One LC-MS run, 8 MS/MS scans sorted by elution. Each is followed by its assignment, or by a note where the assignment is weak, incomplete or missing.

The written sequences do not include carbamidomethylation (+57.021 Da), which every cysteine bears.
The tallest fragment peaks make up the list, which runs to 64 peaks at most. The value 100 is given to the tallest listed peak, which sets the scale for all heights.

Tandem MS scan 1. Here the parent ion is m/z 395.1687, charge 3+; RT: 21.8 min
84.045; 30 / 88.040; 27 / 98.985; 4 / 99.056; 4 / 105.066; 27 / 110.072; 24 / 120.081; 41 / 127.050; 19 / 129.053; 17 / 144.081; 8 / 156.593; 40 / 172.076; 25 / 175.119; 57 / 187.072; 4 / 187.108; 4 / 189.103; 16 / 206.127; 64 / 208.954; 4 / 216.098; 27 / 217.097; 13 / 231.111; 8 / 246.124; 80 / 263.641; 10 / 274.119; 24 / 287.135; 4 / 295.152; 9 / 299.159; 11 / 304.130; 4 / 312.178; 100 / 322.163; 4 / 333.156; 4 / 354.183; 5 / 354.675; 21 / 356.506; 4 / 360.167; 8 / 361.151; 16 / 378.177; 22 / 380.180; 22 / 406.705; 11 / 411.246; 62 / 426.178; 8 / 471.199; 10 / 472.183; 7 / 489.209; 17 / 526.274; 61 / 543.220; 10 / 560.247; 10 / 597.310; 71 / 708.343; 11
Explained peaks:
m/z 175.119: y1+
m/z 312.178: y2+
m/z 156.593: y2++
m/z 411.246: y3+
m/z 206.127: y3++
m/z 526.274: y4+
m/z 263.641: y4++
m/z 597.310: y5+
m/z 299.159: y5++
m/z 406.705: y7++
m/z 295.152: y2-NH3+
m/z 708.343: y6-NH3+
m/z 354.183: y6-H2O++
m/z 354.675: y6-NH3++
m/z 127.050: b2-H3PO4+
m/z 274.119: b3-H3PO4+
m/z 361.151: b4-H3PO4+
m/z 489.209: b5-H3PO4+
m/z 560.247: b6-H3PO4+
m/z 187.072: int. AD
m/z 216.098: int. SQ
m/z 287.135: int. SQA
m/z 84.045: imm Q-NH3
m/z 88.040: imm D
m/z 110.072: imm H
m/z 120.081: imm F
Top candidate: GS[Phospho]FSQADVHR [very strong]
Calculated mass: 1182.4819 Da
Mass error: +2.0 ppm

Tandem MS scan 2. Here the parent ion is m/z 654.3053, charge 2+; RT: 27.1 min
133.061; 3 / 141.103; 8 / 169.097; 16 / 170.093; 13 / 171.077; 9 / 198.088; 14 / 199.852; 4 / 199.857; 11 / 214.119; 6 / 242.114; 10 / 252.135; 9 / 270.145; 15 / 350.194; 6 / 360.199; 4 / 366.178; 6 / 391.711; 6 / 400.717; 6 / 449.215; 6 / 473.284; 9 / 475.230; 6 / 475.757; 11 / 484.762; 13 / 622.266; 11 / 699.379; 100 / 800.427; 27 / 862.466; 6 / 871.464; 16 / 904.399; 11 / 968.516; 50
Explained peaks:
m/z 360.199: y3+
m/z 473.284: y4+
m/z 699.379: y6+
m/z 350.194: y6++
m/z 800.427: y7+
m/z 400.717: y7++
m/z 871.464: y8+
m/z 968.516: y9+
m/z 484.762: y9++
m/z 391.711: y7-H2O++
m/z 475.757: y9-H2O++
m/z 171.077: b2-H3PO4+
m/z 242.114: b3-H3PO4+
m/z 141.103: int. AP-CO
m/z 169.097: int. AP
m/z 252.135: int. PAT-H2O
m/z 270.145: int. PAT
Top candidate: TS[Phospho]APATPEIQGR [moderate]; alternatively T[Phospho]SAPATPEIQGR [very weak]

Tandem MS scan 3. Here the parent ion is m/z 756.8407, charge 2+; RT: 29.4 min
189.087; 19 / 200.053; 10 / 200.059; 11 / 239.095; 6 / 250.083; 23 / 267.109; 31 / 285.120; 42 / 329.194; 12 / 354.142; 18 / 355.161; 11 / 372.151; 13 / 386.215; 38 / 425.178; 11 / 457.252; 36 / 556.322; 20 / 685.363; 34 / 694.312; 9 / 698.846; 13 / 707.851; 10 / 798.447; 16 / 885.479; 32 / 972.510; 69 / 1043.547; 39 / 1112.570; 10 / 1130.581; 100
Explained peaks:
m/z 329.194: y3+
m/z 386.215: y4+
m/z 457.252: y5+
m/z 556.322: y6+
m/z 685.363: y7+
m/z 798.447: y8+
m/z 885.479: y9+
m/z 972.510: y10+
m/z 1043.547: y11+
m/z 1130.581: y12+
m/z 1112.570: y12-H2O+
m/z 285.120: b3-H3PO4+
m/z 372.151: b4-H3PO4+
m/z 707.851: parent-H3PO4++
Top candidate: SS[Phospho]QSASSLEVAGPGR [moderate]; alternatively S[Phospho]SQSASSLEVAGPGR [very weak]

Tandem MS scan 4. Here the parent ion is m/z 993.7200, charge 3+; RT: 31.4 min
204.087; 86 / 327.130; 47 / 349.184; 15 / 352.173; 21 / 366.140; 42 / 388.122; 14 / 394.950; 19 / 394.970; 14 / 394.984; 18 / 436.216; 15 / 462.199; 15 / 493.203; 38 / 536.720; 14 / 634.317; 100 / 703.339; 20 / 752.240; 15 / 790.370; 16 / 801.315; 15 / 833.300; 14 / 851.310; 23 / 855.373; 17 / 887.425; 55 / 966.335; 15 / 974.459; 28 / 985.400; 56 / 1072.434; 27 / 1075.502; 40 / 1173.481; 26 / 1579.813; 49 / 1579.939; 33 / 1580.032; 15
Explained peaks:
m/z 349.184: y3+
m/z 436.216: y4+
m/z 634.317: y6+
m/z 801.315: y7+
m/z 985.400: y9+
m/z 493.203: y9++
m/z 1072.434: y10+
m/z 536.720: y10++
m/z 1173.481: y11+
m/z 752.240: b7+
m/z 851.310: b8+
m/z 966.335: b9+
m/z 703.339: y7-H3PO4+
m/z 352.173: y7-H3PO4++
m/z 790.370: y8-H3PO4+
m/z 887.425: y9-H3PO4+
m/z 974.459: y10-H3PO4+
m/z 1075.502: y11-H3PO4+
m/z 833.300: b8-H2O+
m/z 327.130: int. PGGD
Top candidate: SGSM[Oxidation]EEDVDTSPGGDYYTSPSS[Phospho]PTSSSR [strong]
Calculated mass: 2978.1285 Da
Mass error: +3.3 ppm

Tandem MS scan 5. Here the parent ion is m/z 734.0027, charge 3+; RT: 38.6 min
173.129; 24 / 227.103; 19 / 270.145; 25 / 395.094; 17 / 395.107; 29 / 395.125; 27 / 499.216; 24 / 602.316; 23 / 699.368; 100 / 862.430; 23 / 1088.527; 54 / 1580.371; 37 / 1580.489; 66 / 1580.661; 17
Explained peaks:
m/z 602.316: y6+
m/z 699.368: y7+
m/z 862.430: y8+
m/z 1088.527: y10+
m/z 270.145: b3-H3PO4+
m/z 1580.661: b14-H2O+
m/z 173.129: a2+
m/z 227.103: int. PE
m/z 499.216: int. PSEGQ
Top candidate: TVS[Phospho]VPSEGQFPEYPPEGATK [weak]; alternatively TVSVPS[Phospho]EGQFPEYPPEGATK [very weak]; alternatively T[Phospho]VSVPSEGQFPEYPPEGATK [very weak]

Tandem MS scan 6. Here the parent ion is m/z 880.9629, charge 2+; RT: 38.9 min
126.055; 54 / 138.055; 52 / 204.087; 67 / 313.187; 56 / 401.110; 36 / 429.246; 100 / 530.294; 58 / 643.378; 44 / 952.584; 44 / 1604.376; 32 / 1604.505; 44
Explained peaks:
m/z 429.246: y4+
m/z 530.294: y5+
m/z 643.378: y6+
m/z 952.584: y9+
m/z 313.187: b3+
Top candidate: IAQLSES[Phospho]PVILTPNAK [weak]; alternatively IAQLS[Phospho]ESPVILTPNAK [weak]

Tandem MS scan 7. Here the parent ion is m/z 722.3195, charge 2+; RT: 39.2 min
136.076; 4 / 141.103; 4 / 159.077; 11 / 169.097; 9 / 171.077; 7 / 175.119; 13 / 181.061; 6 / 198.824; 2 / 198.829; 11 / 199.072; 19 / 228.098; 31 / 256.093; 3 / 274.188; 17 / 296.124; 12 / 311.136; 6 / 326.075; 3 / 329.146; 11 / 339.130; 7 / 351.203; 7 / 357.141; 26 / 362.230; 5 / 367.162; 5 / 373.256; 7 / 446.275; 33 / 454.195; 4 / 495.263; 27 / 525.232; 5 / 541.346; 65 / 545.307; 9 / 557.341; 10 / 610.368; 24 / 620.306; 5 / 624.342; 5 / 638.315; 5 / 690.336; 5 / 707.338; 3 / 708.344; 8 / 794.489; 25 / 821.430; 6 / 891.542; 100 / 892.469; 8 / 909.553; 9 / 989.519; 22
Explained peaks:
m/z 175.119: y1+
m/z 274.188: y2+
m/z 373.256: y3+
m/z 541.346: y5+
m/z 708.344: y6+
m/z 821.430: y7+
m/z 892.469: y8+
m/z 989.519: y9+
m/z 495.263: y9++
m/z 159.077: b2+
m/z 326.075: b3+
m/z 610.368: y6-H3PO4+
m/z 690.336: y6-H2O+
m/z 362.230: y7-H3PO4++
m/z 794.489: y8-H3PO4+
m/z 891.542: y9-H3PO4+
m/z 446.275: y9-H3PO4++
m/z 228.098: b3-H3PO4+
m/z 357.141: b4-H3PO4+
m/z 454.195: b5-H3PO4+
m/z 525.232: b6-H3PO4+
m/z 638.315: b7-H3PO4+
m/z 141.103: int. PA-CO
m/z 169.097: int. PA
Top candidate: TGS[Phospho]EPALS[Phospho]PAVVR [strong]; alternatively T[Phospho]GSEPALS[Phospho]PAVVR [very weak]
Calculated mass: 1442.6208 Da
Mass error: +2.5 ppm

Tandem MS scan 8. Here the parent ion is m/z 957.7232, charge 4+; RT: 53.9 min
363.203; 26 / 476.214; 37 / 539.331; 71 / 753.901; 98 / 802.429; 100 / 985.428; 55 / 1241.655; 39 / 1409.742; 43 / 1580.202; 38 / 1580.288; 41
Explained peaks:
m/z 539.331: y5+
m/z 1241.655: y11+
m/z 1409.742: y13+
m/z 753.901: y14++
m/z 802.429: y15++
m/z 363.203: int. APPP
Top candidate: TPLVLAAPPPDS[Phospho]PPAEDVYDVPPPAPDLYDVPPGLR [very weak]; alternatively TPLVLAAPPPDSPPAEDVY[Phospho]DVPPPAPDLYDVPPGLR [very weak]; alternatively T[Phospho]PLVLAAPPPDSPPAEDVYDVPPPAPDLYDVPPGLR [very weak]

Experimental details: Organism(s): Homo sapiens. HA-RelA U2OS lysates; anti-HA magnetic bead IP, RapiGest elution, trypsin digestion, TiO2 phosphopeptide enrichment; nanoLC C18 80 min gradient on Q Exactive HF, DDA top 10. Experimental condition: strain: U2OS; material: cells; genotype: stable HA-RelA expression; treatment: vehicle (DMSO); dose: 0.1% DMSO; time: 120 min; medium: DMEM with 10% FBS; extract: anti-HA RelA immunoprecipitation, TiO2 phosphopeptide enrichment. Proteolytic enzyme: trypsin. Run on Q Exactive HF, fragmented with HCD.